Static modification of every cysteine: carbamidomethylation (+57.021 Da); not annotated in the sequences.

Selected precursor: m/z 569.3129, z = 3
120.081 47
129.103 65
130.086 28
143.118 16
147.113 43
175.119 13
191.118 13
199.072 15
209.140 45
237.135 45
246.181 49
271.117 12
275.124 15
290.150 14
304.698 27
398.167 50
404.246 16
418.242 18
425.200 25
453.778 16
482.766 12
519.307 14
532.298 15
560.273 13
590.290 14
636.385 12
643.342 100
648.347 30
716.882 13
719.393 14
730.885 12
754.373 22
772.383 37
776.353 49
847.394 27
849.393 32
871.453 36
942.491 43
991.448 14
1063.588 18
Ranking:
- HVTKAVQAVEPNADVK [high, 99%]
Modified residues: none
Calculated mass: 1704.9159 Da
Precursor error: +0.6 ppm
Measured neutral mass: 1704.917 Da
Order taken from the database: H1-V2, T3-V6, P11-D14
Peak annotations:
y1-H2O+ 129.10
y1-NH3+ 130.09
y1+ 147.11
a2+ 209.14
b2+ 237.14
y2+ 246.18
internal-PNAD 398.17
b8++ 418.24
b5-H2O+ 519.31
b10++ 532.30
b6+ 636.39
y6+ 643.34
b14++ 730.89
y7-H2O+ 754.37
y7+ 772.38
y8+ 871.45
y9+ 942.49
b10+ 1063.59

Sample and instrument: The biological source of the sample is Methylocystis hydrogenophila. Sample conditions: strain: SC2; material: cells. Digestion of the proteins employed trypsin. Instrument: Q Exactive.